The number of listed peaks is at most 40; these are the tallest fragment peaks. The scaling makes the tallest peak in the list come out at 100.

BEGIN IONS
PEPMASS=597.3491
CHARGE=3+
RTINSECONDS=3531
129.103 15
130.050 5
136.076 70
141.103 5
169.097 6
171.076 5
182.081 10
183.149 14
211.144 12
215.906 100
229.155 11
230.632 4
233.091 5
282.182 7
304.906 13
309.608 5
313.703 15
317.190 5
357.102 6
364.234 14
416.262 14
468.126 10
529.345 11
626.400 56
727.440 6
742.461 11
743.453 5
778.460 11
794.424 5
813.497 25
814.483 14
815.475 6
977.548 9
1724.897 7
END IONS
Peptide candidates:
- LLHPAPLAYSTPLVAAR (confidence 99%)
Molecular formula: C84H136N22O21 | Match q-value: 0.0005 | Protein match: Larval cuticle protein A2B (HERILL_LOCUS6310, A0A7R8YT67) | Protein's organism: Hermetia illucens | Measured neutral mass: 1789.025 Da | Residues whose order the peaks leave open: L1-H3, P4-L7, A15-R17
Ion assignments: 136.076 immonium Y | 141.103 internal PA-CO | 169.097 internal PA | 183.149 internal PL-CO | 211.144 internal PL | 282.182 internal APL | 313.703 y(6) 2+ | 317.190 y(3) | 364.234 b(3) | 416.262 y(4) | 529.345 y(5) | 626.400 y(6) | 727.440 y(7) | 742.461 b(7) | 813.497 b(8) | 814.483 y(8) | 977.548 y(9)

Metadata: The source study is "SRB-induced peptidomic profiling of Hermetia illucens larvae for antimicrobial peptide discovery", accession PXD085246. Sample organism: Hermetia illucens. Experimental condition: material: whole larvae; time: fifth-instar larvae, 24 h after challenge; treatment: untreated control; extract: 8 M urea lysate, ultrafiltration filtrate (peptides). The analysis was done without digesting the sample with a protease. Mass spectrometer Q Exactive HF-X, fragmentation HCD.